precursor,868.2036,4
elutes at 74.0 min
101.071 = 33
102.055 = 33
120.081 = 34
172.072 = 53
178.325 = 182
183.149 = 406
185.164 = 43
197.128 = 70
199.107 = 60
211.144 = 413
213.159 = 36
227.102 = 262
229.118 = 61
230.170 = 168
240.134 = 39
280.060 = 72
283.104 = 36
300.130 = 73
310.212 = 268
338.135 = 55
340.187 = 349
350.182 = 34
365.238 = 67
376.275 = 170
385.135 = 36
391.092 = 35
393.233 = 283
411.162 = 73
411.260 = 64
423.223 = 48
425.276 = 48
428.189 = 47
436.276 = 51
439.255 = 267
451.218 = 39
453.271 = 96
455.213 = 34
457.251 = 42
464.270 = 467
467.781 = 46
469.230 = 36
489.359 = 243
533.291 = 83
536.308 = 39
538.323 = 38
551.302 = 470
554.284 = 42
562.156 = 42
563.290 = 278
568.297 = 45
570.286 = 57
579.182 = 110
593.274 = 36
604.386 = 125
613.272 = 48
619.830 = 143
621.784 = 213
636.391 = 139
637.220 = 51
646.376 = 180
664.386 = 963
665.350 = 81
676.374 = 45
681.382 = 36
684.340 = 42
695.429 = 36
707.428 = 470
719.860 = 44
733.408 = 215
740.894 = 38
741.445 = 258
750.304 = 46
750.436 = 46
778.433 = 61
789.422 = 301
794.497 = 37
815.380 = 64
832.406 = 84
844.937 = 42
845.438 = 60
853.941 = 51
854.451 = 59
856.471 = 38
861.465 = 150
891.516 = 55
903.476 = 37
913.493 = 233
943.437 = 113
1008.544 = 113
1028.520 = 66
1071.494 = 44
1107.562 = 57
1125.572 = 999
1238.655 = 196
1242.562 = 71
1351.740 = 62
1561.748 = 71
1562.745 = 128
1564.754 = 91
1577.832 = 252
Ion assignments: 1125.57 = y8, 664.39 = b4, 551.30 = b3, 464.27 = b2, 211.14 = internal PI, 183.15 = internal PI-CO, 340.19 = internal PEI, 789.42 = y12 2+, 393.23 = b1, 563.29 = y8 2+, 310.21 = internal IVP, 439.26 = internal PIVE, 227.10 = internal EP, 741.45 = y4, 1577.83 = y12, 489.36 = y2, 913.49 = y6, 1238.66 = y9, 646.38 = b4-H2O, 376.28 = y1, 230.17 = tag ion, 619.83 = y9 2+, 636.39 = a4, 604.39 = y3, 943.44 = b6, 1008.54 = y16 2+, 453.27 = internal PEIL, 533.29 = b3-H2O, 665.35 = internal PIVEPE, 300.13 = internal QNG, 280.06 = internal C[Trioxidation]Q, 1242.56 = b9, 197.13 = internal VP, 365.24 = a1, 1028.52 = y7, 815.38 = b5, 1351.74 = y10, 229.12 = internal VE, 845.44 = y13-H2O 2+ isotope, 199.11 = internal EP-CO, 1107.56 = y8-H2O, 172.07 = internal NG, 436.28 = a2, 637.22 = internal PDGDHD, 853.94 = y13 2+, 428.19 = internal QQNG, 676.37 = y10 2+, 1071.49 = b7, 185.16 = internal IV-CO, 844.94 = y13-H2O 2+, 554.28 = y8-H2O 2+, 457.25 = y6 2+, 536.31 = internal PIVEP, 740.89 = y11 2+, 856.47 = y5, 903.48 = y14 2+, 469.23 = internal EPEI, 213.16 = internal IV, 385.14 = internal PDGD, 455.21 = internal VEPE, 102.06 = imm. E, 101.07 = imm. Q
Interpretation: [TMT6plex]-YASIC[Trioxidation]QQNGIVPIVEPEILPDGDHDLK[TMT6plex] (0.90)
Mods: a TMT 6/10/11-plex tag on the N-terminus, trioxidation on C5 and a TMT 6/10/11-plex tag on K27; Chemical formula: C147[13C]8H247N35[15N]2O50S; Mass error: +0.0 ppm; Matched intensity: 77%; Backbone bonds with an ion: 23 of 26; Residues whose order the peaks leave open: N8-G9, I10-V11, P12-I13

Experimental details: The material is from Mus musculus. Peptides were generated by digestion with trypsin. Source instrument: Orbitrap Fusion Lumos.